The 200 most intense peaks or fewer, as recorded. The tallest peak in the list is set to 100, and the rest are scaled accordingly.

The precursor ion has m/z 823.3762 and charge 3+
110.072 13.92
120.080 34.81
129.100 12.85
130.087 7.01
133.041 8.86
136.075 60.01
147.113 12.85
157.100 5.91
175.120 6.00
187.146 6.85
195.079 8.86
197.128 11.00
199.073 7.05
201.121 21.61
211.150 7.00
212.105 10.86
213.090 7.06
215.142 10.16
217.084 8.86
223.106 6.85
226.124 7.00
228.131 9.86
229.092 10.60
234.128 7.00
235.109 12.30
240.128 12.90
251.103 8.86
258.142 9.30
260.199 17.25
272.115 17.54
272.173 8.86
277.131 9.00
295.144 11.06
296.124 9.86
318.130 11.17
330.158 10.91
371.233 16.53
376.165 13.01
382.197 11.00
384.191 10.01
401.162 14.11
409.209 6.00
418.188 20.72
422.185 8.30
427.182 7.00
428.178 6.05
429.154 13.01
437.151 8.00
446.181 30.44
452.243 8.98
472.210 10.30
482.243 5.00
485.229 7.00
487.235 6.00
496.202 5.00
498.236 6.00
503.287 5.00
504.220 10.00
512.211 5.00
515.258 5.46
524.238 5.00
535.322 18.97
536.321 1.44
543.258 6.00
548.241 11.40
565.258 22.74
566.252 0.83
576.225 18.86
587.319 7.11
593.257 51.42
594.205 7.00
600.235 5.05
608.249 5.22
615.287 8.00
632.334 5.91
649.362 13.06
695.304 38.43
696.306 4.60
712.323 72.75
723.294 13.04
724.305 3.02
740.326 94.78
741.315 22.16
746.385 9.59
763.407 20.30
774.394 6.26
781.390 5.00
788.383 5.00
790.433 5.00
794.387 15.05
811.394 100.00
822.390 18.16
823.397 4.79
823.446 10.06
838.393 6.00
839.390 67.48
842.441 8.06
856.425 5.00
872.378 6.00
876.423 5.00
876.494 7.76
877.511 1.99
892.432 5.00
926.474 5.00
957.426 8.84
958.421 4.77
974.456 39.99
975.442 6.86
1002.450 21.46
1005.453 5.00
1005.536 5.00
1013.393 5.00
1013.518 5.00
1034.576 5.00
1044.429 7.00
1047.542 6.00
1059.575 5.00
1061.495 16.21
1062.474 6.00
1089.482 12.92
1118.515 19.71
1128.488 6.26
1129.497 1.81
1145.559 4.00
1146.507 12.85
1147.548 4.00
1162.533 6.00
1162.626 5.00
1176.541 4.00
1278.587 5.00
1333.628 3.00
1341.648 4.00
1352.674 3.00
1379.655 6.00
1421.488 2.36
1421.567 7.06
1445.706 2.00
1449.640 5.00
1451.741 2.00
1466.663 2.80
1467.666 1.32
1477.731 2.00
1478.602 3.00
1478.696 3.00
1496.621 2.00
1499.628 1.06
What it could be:
1) RC(cam)EFFVYSGC(cam)DGNLNNFQLK, secure
Molecular formula: C108H158N30O33S2; Share of listed intensity explained: 57%; Cleavages seen: 15 of 19; Source protein: Serine peptidase inhibitor, Kunitz type 4 (SPINT4, G1T2Q5); Order taken from the database: R1-E3, C10-D11, F17-Q18
Peak labels:
120.080	immonium F
130.087	y1-NH3
136.075	immonium Y
147.113	y1
223.106	YS-CO internal
229.092	NN internal
251.103	YS internal
260.199	y2
295.144	FF internal
371.233	y3-NH3
376.165	NNF internal
418.188	a3
428.178	b3-H2O
429.154	b3-NH3
437.151	C(cam)EF internal
446.181	b3
504.220	NNFQ internal
535.322	y4
536.321	y4 isotope
565.258	a4
576.225	b4-NH3
593.257	b4
632.334	y5-NH3
649.362	y5
712.323	a5
723.294	b5-NH3
740.326	b5
746.385	y6-NH3
763.407	y6
811.394	a6
839.390	b6
876.494	y7
974.456	a7
1002.450	b7
1047.542	y9
1061.495	a8
1089.482	b8
1118.515	a9
1128.488	b9-H2O
1129.497	b9-H2O isotope
1145.559	y10-NH3
1146.507	b9
1379.655	y12
1421.567	b11
1449.640	y13-NH3
1466.663	y13
1467.666	y13 isotope
1478.602	b12

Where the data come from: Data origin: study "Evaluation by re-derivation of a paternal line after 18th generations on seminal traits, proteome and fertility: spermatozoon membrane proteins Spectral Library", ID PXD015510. The sample derives from Oryctolagus cuniculus cuniculus. The study asks whether 18 generations of selection for daily growth in a paternal rabbit line changed seminal traits, seminal plasma and sperm proteome, and fertility, comparing two groups re-derived from vitrified embryos. This dataset is the spectral library for spermatozoon membrane proteins, built from a pool of all membrane samples. Sample conditions: strain: paternal line R; material: spermatozoa. Protease: trypsin. The experiment used TripleTOF 5600 as its mass spectrometer.